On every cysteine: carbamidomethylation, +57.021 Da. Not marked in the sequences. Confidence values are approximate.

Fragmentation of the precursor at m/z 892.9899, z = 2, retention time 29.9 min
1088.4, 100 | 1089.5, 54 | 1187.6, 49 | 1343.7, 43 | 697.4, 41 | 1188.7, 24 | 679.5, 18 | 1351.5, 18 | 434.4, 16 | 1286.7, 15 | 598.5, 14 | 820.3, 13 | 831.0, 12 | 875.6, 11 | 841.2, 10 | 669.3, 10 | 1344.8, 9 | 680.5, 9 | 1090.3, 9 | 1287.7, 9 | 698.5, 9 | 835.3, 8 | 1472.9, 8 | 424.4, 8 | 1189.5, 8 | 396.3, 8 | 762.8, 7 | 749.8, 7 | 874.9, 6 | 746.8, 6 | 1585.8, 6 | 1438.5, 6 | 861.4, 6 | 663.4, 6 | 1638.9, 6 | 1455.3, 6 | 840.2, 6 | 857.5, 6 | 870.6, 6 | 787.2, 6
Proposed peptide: AKLEGVVPAEELDSVTK
Posterior probability: 0.99
Alternatives: -
Modifications: none | Monoisotopic mass: 1783.9567 Da | Intensity explained: 77% | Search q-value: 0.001 | Protein: TRUD domain-containing protein (Tb10.6k15.1380, Q38A69) | Position in protein: 132-148
Fragment matches:
1088.4, 100 "y10" | 1089.5, 54 "y10 iso1" | 1187.6, 49 "y11" | 1343.7, 43 "y13" | 697.4, 41 "b7" | 1188.7, 24 "y11 iso1" | 679.5, 18 "b7-H2O" | 1351.5, 18 "b13" | 434.4, 16 "y4" | 1286.7, 15 "y12" | 598.5, 14 "b6" | 820.3, 13 "b16²⁺" | 831.0, 12 "unknown" | 875.6, 11 "unknown" | 841.2, 10 "unknown" | 669.3, 10 "a7" | 1344.8, 9 "y13 iso1" | 680.5, 9 "unknown" | 1090.3, 9 "unknown" | 1287.7, 9 "y12 iso1" | 698.5, 9 "b7 iso1" | 835.3, 8 "unknown" | 1472.9, 8 "y14" | 424.4, 8 "unknown" | 1189.5, 8 "unknown" | 396.3, 8 "unknown" | 762.8, 7 "unknown" | 749.8, 7 "unknown" | 874.9, 6 "unknown" | 746.8, 6 "unknown" | 1585.8, 6 "y15" | 1438.5, 6 "unknown" | 861.4, 6 "unknown" | 663.4, 6 "y13-H2O²⁺" | 1638.9, 6 "b16" | 1455.3, 6 "unknown" | 840.2, 6 "unknown" | 857.5, 6 "y16²⁺" | 870.6, 6 "unknown" | 787.2, 6 "unknown"

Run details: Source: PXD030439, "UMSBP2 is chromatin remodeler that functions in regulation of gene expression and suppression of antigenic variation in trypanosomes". Taxon: Trypanosoma brucei. Experimental condition: material: cell lysate; treatment: affinity pull-down with TbUMSBP2 bait; extract: high-salt eluate, SDS-PAGE gel band, tryptic digest. Digestion of the proteins employed trypsin. Instrument: LTQ Orbitrap; fragmentation: CID. Fragment tolerance: 0.5 m/z.